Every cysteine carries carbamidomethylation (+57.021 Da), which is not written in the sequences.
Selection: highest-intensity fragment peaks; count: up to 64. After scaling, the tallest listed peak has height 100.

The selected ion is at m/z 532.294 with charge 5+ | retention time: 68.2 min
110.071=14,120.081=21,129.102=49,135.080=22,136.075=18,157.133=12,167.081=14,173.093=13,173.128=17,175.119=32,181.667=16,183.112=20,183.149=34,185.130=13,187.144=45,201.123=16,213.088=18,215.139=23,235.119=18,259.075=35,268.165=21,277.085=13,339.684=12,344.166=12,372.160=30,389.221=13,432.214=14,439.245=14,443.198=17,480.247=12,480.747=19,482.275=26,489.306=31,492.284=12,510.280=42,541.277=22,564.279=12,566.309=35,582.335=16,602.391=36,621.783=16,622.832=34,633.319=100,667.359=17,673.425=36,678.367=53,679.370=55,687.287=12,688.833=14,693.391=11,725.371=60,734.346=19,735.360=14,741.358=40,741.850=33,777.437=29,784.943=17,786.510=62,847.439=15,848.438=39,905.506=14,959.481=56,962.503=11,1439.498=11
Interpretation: RPANAPAVQGQPIITALPHPTGSHAR
Confidence in the match: probable, 90%
Mods: none
Chemical formula: C116H189N39O33
Theoretical neutral mass: 2656.4310 Da
Explained intensity: 30%
Bonds covered: 11 of 25
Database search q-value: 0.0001
Protein: Putative antitoxin VapB45 (vapB45, O53464)
Protein positions: 42-67
Taxon: Mycobacterium tuberculosis
Measured neutral mass: 2656.434 Da
Order taken from the database: R1-N4, P6-A7, Q11-I13, T15-L17, P18-H19, P20-A25
Annotation:
* 110.071 = immonium H
* 175.119 = y1
* 268.165 = int. PAV
* 339.684 = b7(2+)
* 389.221 = b8(2+)
* 439.245 = b4
* 480.247 = y9(2+)
* 510.280 = b5
* 622.832 = y12(2+)
* 678.367 = b7
* 679.370 = y13(2+)
* 725.371 = y7
* 777.437 = b8
* 784.943 = b16-NH3(2+)
* 905.506 = b9
* 959.481 = y9
* 962.503 = b10
Apparently also in the isolation window: EM(ox)LAITGAIK (2+), giving b2 277.085, y5 489.306, y6 602.391, y7 673.425, y8 786.510

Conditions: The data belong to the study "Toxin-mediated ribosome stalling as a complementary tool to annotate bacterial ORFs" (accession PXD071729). organism=Mycobacterium tuberculosis H37Rv. Enzymatic digestion was performed using trypsin. Acquired on Orbitrap Eclipse.